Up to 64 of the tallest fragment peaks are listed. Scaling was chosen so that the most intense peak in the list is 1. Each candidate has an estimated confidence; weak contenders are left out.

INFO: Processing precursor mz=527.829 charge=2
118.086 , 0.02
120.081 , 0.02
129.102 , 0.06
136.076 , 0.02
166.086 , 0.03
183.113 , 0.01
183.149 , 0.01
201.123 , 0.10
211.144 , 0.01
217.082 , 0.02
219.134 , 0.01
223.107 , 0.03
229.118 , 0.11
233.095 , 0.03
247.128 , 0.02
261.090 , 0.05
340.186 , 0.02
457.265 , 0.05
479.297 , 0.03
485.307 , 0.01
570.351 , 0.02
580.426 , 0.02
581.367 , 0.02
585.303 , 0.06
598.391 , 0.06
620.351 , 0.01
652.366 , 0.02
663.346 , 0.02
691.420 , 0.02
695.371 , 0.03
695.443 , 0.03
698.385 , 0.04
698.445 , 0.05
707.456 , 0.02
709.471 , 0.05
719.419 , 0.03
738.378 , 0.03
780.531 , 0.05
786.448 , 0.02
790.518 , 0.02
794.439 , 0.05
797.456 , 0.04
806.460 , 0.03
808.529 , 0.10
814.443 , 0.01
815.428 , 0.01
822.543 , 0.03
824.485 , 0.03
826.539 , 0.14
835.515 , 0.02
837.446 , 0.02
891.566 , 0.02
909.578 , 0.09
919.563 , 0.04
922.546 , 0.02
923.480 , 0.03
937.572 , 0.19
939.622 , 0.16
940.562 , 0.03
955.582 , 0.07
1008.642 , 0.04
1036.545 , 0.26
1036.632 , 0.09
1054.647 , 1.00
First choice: DLKKLPLEV
Chance of being right: 0.80
Not ruled out: VEKLKPLEV (0.20)
Observed mass: 1053.643 Da
Peak annotations under the best match: 118.086 y1, 201.123 a2, 229.118 b2, 247.128 y2, 340.186 b3-NH3, 457.265 y4, 485.307 b4, 570.351 y5, 581.367 b5-NH3, 598.391 b5, 695.443 b6, 698.445 y6, 780.531 a7, 790.518 b7-H2O, 808.529 b7, 826.539 y7, 909.578 a8, 919.563 b8-H2O, 937.572 b8, 939.622 y8, 1054.647 p

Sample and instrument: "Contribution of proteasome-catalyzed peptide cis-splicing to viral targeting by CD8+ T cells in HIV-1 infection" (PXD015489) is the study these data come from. This one is from Homo sapiens. Conditions of this sample: strain: C8166; material: T cell line cells; treatment: uninfected; extract: HLA class I-bound peptides (W6/32 immunoprecipitation). Digestion enzyme: none used. Mass spectrometer used: Orbitrap Fusion Lumos.